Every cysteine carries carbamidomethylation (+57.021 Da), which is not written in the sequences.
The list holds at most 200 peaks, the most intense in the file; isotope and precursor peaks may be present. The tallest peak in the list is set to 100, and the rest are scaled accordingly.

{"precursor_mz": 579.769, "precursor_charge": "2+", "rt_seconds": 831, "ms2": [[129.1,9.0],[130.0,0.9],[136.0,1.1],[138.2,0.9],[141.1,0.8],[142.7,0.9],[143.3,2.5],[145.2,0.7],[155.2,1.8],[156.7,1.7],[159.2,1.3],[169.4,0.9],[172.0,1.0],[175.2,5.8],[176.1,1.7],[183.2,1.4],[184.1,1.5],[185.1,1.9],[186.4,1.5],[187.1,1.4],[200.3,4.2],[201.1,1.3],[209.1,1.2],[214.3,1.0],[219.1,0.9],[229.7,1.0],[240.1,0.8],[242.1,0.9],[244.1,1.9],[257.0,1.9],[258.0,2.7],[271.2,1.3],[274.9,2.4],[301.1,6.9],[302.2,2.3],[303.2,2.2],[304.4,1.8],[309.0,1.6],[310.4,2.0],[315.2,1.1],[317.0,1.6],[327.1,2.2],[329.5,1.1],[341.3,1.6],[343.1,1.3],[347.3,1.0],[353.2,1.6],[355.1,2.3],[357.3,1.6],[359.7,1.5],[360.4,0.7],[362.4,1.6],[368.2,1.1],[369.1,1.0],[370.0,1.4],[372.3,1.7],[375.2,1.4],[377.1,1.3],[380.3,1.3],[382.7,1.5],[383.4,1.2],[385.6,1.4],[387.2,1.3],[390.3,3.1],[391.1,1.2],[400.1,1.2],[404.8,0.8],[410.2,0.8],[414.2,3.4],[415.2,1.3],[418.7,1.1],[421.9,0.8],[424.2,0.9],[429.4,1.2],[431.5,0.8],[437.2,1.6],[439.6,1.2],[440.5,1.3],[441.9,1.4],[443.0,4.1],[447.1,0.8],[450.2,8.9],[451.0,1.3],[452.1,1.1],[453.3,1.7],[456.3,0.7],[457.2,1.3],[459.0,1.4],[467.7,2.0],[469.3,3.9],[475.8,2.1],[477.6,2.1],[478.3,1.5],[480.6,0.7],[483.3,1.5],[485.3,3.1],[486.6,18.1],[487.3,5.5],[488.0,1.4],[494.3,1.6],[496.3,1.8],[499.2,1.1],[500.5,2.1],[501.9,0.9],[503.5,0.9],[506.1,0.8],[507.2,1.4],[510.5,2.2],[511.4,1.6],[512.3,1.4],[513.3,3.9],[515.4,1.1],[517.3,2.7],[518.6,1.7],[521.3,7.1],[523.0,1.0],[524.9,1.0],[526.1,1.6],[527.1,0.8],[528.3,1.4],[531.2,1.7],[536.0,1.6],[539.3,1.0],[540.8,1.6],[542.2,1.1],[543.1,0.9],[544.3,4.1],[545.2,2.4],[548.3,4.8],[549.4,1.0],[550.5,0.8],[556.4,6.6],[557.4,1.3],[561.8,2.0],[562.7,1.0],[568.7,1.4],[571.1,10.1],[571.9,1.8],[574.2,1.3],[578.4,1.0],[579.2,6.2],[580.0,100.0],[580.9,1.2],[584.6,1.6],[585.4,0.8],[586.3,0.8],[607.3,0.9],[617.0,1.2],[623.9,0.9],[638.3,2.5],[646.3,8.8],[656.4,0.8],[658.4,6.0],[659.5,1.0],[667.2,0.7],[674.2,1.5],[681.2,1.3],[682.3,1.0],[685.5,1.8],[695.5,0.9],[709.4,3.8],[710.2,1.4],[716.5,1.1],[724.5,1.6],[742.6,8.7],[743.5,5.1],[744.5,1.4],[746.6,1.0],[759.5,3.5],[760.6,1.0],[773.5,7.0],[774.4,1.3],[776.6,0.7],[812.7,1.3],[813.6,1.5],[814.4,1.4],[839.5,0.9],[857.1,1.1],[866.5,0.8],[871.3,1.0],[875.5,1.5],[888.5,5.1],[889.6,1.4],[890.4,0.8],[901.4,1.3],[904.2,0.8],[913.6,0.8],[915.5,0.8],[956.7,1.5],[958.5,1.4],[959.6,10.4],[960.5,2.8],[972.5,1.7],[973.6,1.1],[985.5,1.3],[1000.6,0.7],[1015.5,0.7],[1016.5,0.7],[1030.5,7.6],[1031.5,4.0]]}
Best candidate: ADAQDHAFGAR (prob. 99%)
Monoisotopic mass: 1157.5214 Da | Intensity explained: 17% | Backbone bonds with an ion: 8 of 10 | Order not shown by the fragments: A3-Q4, G9-A10
Labelled peaks: 175.2 y(1)+ +R, 303.2 y(3)+ +GA, 450.2 y(4)+ +F, 521.3 y(5)+ +A, 658.4 y(6)+ +H, 773.5 y(7)+ +D, 972.5 y(9)+ +AQ, 486.6 y(9)++, 544.3 y(10)++ +D, 638.3 b(6)+, 709.4 b(7)+ +A, 240.1 b(3)-H2O+, 368.2 b(4)-H2O+, 159.2 a(2)+, 571.1 precursor-H2O++, 451.0 y(4)+ isotope, 659.5 y(6)+ isotope, 710.2 b(7)+ isotope, 774.4 y(7)+ isotope, 973.6 y(9)+ isotope

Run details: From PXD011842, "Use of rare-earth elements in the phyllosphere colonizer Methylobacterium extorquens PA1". The sample derives from Methylorubrum extorquens PA1. The sample: strain: PA1; material: bacterial cells. Digestion of the proteins employed trypsin. Fragmentation was carried out by HCD, with Orbitrap Fusion as the instrument. Expect fragment mass errors of up to 0.5 m/z.